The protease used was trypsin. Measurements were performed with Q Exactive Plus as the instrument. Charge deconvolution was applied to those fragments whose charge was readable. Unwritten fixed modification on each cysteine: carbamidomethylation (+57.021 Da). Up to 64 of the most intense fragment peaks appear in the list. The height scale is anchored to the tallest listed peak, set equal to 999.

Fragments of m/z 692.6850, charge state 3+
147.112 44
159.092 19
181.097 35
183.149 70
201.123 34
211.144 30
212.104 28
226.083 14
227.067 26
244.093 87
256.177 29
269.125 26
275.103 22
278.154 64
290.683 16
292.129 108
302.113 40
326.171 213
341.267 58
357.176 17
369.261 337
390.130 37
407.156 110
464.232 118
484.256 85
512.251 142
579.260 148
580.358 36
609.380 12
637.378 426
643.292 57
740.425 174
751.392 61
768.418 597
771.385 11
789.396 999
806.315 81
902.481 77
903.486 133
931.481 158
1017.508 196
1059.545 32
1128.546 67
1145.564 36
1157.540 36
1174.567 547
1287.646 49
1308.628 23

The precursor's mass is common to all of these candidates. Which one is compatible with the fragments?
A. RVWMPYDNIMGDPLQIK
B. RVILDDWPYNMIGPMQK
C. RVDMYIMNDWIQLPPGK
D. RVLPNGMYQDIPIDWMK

D
Matched b and y ion counts: 2 for A, 3 for B, 3 for C and 19 for D.

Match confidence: confident
Fragment annotation:
m/z 147.112: y1
m/z 159.092: immonium W
m/z 183.149: LP-CO internal
m/z 211.144: LP internal
m/z 212.104: PN internal
m/z 244.093: QD internal
m/z 256.177: b2
m/z 269.125: PNG internal
m/z 278.154: y2
m/z 290.683: b5 2+
m/z 292.129: YQ internal
m/z 302.113: DW internal
m/z 326.171: DIP internal
m/z 341.267: a3
m/z 357.176: QDI internal
m/z 369.261: b3
m/z 407.156: YQD internal
m/z 464.232: y3
m/z 512.251: PIDW internal
m/z 579.260: y4
m/z 580.358: b5
m/z 609.380: a6
m/z 637.378: b6
m/z 643.292: PIDWM internal
m/z 740.425: a7
m/z 751.392: b7-NH3
m/z 768.418: b7
m/z 771.385: y6-H2O
m/z 789.396: y6
m/z 902.481: y7
m/z 903.486: a8
m/z 931.481: b8
m/z 1017.508: y8
m/z 1059.545: b9
m/z 1128.546: y9-NH3
m/z 1145.564: y9
m/z 1157.540: b10-NH3
m/z 1174.567: b10
m/z 1287.646: b11
m/z 1308.628: y10